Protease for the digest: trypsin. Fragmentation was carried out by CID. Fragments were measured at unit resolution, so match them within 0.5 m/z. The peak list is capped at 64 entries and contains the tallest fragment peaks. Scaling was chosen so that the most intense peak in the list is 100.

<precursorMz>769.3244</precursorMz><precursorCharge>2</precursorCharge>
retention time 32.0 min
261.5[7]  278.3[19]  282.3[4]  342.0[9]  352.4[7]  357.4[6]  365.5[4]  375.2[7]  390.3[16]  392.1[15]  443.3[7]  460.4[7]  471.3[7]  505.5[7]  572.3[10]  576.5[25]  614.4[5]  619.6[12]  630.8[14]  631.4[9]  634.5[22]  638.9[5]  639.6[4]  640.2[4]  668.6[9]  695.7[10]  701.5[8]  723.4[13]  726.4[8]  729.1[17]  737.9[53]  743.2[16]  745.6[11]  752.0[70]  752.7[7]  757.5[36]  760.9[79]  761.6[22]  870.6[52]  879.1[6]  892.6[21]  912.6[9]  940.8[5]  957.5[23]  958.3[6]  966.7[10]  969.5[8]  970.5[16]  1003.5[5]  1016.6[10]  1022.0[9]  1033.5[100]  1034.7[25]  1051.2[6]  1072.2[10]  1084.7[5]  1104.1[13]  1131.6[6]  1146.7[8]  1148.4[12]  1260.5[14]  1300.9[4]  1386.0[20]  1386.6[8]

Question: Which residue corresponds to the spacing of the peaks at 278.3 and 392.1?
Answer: The observed gap, 113.8, agrees with the residue mass of asparagine (N), 114.0.

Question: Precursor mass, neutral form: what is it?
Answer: Neutral mass: 1536.634 Da; formula: (m/z − 1.00728) × 2.

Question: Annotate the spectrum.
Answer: y4 (390.3), y6 (576.5), y7 (723.4), y8 (870.6), y9 (1033.5), y10 (1146.7), y11 (1260.5), y11++ (630.8), b2 (278.3), b3 (392.1), b5 (668.6), b9 (1148.4), b3-NH3 (375.2), b9-NH3 (1131.6), b8-NH3 or y9-NH3 (1016.6), y9 13C (1034.7)

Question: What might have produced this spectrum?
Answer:
1. YNNIYM(ox)M(ox)ADSGAR 0.99